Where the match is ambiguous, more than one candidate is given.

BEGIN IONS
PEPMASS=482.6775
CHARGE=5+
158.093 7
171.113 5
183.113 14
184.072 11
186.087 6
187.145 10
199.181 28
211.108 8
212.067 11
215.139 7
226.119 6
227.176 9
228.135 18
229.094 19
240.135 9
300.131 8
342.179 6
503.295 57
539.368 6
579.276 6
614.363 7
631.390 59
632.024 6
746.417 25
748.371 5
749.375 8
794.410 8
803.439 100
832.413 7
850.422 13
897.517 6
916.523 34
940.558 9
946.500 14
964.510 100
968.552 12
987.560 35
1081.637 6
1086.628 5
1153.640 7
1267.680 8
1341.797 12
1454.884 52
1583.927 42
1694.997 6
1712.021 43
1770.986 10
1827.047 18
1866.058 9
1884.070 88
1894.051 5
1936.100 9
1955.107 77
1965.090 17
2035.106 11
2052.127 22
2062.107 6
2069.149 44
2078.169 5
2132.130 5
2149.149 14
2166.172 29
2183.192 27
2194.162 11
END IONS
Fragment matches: y8 (803.439); y18 (1884.070); y19 (1955.107); y6 (631.390); y5 (503.295); y14 (1454.884); y20 (2069.149); y16 (1712.021); y15 (1583.927); y10 (987.560); y9 (916.523); y21-NH3 (2166.172); a2 (199.181); y21 (2183.192); y7 (746.417); y20-NH3 (2052.127); int(NN) (229.094); int(LN) (228.135); y17 (1827.047); y13 (1341.797); y18-H2O (1866.058); b2 (227.176); int(NNA) (300.131); y6-NH3 (614.363); int(NA-CO) (158.093); int(NA) (186.087); int(LNN) (342.179); y16-NH3 (1694.997); y2-H2O (171.113); y11 (1086.628)
Sequence: ILNNAGDKEIRVVAIGDKSRAGL - 99%
Modified residues: none | Mass error: +0.5 ppm | Share of listed intensity explained: 70% | Bond coverage: 16 of 22 | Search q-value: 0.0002 | Specificity: one end was not made by the enzyme

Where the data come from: Species sampled: Caenorhabditis elegans. The peptides come from proteins digested with chymotrypsin.